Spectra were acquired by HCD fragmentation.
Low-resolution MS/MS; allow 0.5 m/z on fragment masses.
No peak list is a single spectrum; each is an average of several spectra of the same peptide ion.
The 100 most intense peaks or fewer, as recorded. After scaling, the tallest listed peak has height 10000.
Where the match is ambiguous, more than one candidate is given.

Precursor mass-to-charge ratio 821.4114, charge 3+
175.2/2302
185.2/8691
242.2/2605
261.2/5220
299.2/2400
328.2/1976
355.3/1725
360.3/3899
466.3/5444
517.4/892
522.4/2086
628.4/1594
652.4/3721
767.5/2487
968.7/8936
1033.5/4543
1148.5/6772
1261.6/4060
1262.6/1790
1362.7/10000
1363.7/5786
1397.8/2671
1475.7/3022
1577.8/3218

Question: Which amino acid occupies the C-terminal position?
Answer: It is arginine (R).

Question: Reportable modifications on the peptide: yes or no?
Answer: No, none to report.

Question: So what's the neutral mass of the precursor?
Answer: The calculation (m/z − 1.00728) × 3 returns 2461.212 Da.

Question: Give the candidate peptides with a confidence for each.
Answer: ALAAVTPYVTITIDEHDADSFGR (near certain)

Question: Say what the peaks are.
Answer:
175.2  y1
466.3  y4
652.4  y6
767.5  y7
1033.5  y9
517.4  y9++
1148.5  y10
1261.6  y11
1362.7  y12
1475.7  y13
968.7  y17++
185.2  b2
299.2  a4
1262.6  y11 isotope
1363.7  y12 isotope

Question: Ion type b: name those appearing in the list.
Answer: b2.

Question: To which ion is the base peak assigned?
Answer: m/z 1362.7, ion y12, the last 12 residues (TIDEHDADSFGR), charge 1+.

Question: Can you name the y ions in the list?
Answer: y1, y4, y6, y7, y9, y10, y11, y12, y13 and y17.